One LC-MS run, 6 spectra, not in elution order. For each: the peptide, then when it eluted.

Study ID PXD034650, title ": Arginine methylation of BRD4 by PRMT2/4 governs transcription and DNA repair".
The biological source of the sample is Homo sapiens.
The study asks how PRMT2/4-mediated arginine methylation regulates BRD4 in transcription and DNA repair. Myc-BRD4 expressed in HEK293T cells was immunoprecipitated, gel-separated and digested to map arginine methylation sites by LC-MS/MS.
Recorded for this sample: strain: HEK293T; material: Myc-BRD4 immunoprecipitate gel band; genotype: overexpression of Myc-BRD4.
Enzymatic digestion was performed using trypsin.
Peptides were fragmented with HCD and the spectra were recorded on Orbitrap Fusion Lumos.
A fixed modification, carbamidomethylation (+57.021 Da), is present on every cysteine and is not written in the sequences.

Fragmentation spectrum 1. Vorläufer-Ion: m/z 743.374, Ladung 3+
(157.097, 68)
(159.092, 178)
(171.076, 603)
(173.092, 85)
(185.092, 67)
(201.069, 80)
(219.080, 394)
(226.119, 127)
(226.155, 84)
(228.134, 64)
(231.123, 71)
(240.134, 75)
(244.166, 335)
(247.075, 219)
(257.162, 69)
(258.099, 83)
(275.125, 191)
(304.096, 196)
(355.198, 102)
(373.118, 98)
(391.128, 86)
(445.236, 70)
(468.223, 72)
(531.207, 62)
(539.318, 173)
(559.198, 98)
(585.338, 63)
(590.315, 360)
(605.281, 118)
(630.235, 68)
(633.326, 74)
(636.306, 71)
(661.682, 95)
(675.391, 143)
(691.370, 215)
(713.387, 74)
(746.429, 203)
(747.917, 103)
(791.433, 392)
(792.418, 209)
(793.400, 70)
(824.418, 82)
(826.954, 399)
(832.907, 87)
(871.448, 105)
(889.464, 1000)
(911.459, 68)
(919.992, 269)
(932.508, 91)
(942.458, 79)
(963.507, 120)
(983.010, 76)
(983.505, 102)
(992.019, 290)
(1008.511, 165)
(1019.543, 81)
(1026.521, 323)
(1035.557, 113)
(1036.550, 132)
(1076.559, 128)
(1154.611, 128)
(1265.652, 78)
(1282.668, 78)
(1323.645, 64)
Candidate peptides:
  NMGSWASLVQKHPTTPSSTAK, probability 0.99
Fragment matches:
157.097	PS-CO internal
159.092	imm. W
173.092	TA internal
185.092	PS internal
228.134	VQ internal
257.162	QK internal
373.118	b4-NH3
445.236	y9++
559.198	b5-NH3
590.315	y6
630.235	b6-NH3
633.326	y12-NH3++
661.682	y19+++
747.917	y14++
791.433	y15++
826.954	y16++
871.448	y9-H2O
889.464	y9
919.992	y17++
963.507	y18++
983.010	y19-H2O++
983.505	y19-NH3++
992.019	y19++
1008.511	y10-H2O
1026.521	y10
1154.611	y11
1265.652	y12-NH3
1282.668	y12
Retention time: 72.6 min

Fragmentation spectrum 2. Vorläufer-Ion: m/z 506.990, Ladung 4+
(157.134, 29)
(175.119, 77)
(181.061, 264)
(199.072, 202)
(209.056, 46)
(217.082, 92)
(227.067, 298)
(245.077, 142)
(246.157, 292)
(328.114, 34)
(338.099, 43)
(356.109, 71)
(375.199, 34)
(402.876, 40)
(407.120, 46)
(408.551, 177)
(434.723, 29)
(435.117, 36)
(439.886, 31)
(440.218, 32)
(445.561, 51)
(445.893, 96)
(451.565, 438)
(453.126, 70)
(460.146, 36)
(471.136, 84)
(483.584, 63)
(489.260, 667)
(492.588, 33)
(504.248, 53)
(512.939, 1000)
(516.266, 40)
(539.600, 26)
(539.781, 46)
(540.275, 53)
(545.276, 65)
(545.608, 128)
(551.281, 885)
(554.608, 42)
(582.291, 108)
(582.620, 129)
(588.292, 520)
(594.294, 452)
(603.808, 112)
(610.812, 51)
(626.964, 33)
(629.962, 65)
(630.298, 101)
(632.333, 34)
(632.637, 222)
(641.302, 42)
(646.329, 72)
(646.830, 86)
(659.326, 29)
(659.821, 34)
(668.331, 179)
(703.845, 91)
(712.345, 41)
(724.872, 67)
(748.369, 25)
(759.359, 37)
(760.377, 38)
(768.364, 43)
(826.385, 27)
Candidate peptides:
  EDEDALEQARRAHEEAR, probability 0.99
Fragment matches:
175.119	y1
217.082	a2
227.067	b2-H2O
245.077	b2
246.157	y2
356.109	b3-H2O
375.199	y3
408.551	y10+++
434.723	y7++
451.565	y11+++
471.136	b4-H2O
489.260	y12+++
512.939	y13+++
539.781	y9-NH3++
551.281	y14+++
594.294	y15+++
603.808	y10-NH3++
632.637	y16+++
641.302	y5
668.331	y11-NH3++
712.345	y6
724.872	y12-NH3++
Retention time: 11.6 min

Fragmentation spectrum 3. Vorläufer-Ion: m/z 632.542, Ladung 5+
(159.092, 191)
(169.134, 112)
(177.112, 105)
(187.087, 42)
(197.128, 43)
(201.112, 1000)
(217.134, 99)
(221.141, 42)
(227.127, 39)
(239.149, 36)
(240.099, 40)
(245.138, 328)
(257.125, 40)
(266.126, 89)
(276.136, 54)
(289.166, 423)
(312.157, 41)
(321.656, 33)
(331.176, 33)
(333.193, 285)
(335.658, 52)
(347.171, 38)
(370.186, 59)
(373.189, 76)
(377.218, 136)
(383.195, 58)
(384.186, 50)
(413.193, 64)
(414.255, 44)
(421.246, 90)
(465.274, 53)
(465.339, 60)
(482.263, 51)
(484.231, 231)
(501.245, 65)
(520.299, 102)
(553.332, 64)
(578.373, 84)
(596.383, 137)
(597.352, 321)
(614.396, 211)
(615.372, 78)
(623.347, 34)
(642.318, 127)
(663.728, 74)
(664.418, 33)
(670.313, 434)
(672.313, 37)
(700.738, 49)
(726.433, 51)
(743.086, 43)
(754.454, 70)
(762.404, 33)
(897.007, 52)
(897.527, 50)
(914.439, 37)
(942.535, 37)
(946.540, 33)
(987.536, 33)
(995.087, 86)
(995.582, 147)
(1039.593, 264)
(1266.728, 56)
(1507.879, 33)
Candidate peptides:
  HQFAWPFQQPVDAVKLNLPDYYKIIK, probability 0.99
Fragment matches:
159.092	imm. W
266.126	b2
312.157	PVD internal
335.658	b5++
347.171	QFA internal
373.189	PFQ internal
383.195	PVDA internal
384.186	b6++
413.193	b3
414.255	y6++
482.263	PVDAV internal
484.231	b4
501.245	PFQQ internal
520.299	y8++
642.318	a5
663.728	y17+++
670.313	b5
754.454	y12++
897.007	y15++
914.439	b7
942.535	y7
946.540	y16++
995.087	y17++
995.582	y17++ 13C
1039.593	y8
1266.728	y10
1507.879	y12
Retention time: 135.8 min

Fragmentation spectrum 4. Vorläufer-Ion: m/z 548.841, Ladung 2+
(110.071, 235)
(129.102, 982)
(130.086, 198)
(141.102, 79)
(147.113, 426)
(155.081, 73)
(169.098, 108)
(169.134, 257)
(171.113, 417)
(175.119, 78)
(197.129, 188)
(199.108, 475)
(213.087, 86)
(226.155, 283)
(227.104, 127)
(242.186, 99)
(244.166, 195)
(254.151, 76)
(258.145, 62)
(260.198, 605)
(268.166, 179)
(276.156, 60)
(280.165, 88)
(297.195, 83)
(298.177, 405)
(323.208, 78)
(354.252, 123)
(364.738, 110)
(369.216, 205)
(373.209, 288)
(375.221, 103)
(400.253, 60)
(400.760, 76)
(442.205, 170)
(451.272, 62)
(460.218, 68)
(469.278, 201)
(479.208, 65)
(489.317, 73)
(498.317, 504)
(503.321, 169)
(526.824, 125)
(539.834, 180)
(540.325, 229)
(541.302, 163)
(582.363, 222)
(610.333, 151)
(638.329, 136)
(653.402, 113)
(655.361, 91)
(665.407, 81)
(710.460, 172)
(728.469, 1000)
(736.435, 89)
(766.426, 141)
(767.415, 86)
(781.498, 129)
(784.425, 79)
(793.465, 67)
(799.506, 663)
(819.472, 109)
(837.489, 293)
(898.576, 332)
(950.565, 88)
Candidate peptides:
  TPVAPKKDLK, probability 0.99
Fragment matches:
129.102	y1-H2O
130.086	y1-NH3
141.102	AP-CO internal
147.113	y1
169.098	AP internal
169.134	PV-CO internal
171.113	a2
197.129	PV internal
199.108	b2
226.155	PK internal
242.186	y2-H2O
260.198	y2
268.166	PVA internal
280.165	b3-H2O
297.195	APK internal
298.177	b3
354.252	PKK internal
364.738	y6++
369.216	b4
375.221	y3
400.253	y7++
469.278	PKKD internal
489.317	y9-H2O++
498.317	y9++
503.321	y4
539.834	precursor-H2O++
540.325	precursor-NH3++
582.363	PKKDL internal
710.460	y6-H2O
728.469	y6
781.498	y7-H2O
799.506	y7
819.472	b8-H2O
837.489	b8
898.576	y8
950.565	b9
Retention time: 5.8 min

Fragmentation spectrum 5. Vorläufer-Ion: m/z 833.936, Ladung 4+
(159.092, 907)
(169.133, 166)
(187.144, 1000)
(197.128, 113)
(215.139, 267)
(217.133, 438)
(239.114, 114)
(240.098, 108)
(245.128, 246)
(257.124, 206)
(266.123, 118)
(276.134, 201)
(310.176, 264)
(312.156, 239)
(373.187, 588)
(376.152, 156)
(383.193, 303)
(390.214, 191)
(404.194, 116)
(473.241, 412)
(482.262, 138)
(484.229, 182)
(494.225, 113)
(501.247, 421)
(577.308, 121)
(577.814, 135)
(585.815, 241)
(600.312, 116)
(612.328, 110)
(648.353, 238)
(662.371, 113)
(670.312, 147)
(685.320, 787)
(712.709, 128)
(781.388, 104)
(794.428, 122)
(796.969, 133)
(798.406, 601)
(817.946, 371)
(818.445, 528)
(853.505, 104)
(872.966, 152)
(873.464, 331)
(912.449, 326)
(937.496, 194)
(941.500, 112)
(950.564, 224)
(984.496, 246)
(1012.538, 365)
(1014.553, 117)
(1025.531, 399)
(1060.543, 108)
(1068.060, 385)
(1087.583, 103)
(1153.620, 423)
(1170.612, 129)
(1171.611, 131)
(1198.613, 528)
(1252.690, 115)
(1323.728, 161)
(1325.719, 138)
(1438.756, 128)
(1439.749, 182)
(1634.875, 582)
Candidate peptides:
  TLWKHQFAWPFQQPVDAVKLNLPDYYK, probability 0.99
Fragment matches:
159.092	imm. W
187.144	a2
197.128	b2-H2O
215.139	b2
217.133	PF-CO internal
245.128	PF internal
257.124	QQ internal
266.123	HQ internal
276.134	QF internal
310.176	y2
312.156	PVD internal
373.187	PFQ internal
376.152	PDY internal
383.193	PVDA internal
404.194	FQQ internal
473.241	y3
482.262	PVDAV internal
484.229	HQFA internal
501.247	PFQQ internal
577.308	y9++
577.814	y9++ 13C
648.353	b5-H2O
662.371	y11++
685.320	y5
794.428	b6
798.406	y6
817.946	y14++
818.445	y14++ 13C
872.966	y15-H2O++
873.464	y15-NH3++
912.449	y7
937.496	y16-NH3++
941.500	b7
1012.538	b8
1025.531	y8
1068.060	y18++
1153.620	y9
1198.613	b9
1252.690	y10
1323.728	y11
1438.756	y12
1439.749	y12 13C
1634.875	y14
Retention time: 130.8 min

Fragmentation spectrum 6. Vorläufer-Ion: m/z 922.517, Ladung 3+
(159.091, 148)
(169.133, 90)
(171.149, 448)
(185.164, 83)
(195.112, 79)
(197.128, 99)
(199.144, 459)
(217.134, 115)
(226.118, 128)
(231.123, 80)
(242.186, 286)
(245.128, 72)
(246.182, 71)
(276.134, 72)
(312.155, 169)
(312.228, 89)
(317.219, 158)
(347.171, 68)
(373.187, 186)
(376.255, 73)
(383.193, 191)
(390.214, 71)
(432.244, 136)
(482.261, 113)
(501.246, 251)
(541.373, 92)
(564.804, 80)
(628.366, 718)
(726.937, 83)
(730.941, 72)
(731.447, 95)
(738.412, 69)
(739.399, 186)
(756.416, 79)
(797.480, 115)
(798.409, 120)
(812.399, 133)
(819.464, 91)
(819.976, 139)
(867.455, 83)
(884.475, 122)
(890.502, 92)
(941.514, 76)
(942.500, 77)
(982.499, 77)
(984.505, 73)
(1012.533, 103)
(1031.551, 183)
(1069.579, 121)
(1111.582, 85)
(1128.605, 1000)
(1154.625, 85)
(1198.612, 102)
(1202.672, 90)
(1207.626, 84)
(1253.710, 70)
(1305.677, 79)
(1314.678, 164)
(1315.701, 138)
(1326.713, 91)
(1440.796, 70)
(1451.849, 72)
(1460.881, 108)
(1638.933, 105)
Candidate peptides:
  VVLKTLWKHQFAWPFQQPVDAVK, probability 0.99
Fragment matches:
159.091	imm. W
169.133	PV-CO internal
171.149	a2
197.128	PV internal
199.144	b2
217.134	PF-CO internal
226.118	QP internal
242.186	LK internal
245.128	PF internal
246.182	y2
276.134	QF internal
312.155	PVD internal
312.228	b3
317.219	y3
347.171	QFA internal
373.187	PFQ internal
383.193	PVDA internal
432.244	y4
482.261	PVDAV internal
501.246	PFQQ internal
541.373	b5
564.804	y10++
628.366	y6
738.412	y7-H2O
739.399	y7-NH3
756.416	y7
819.464	b13++
867.455	y8-NH3
884.475	y8
941.514	b15++
1031.551	y9
1069.579	b17++
1111.582	y10-NH3
1128.605	y10
1314.678	y11
1451.849	b12
Retention time: 109.6 min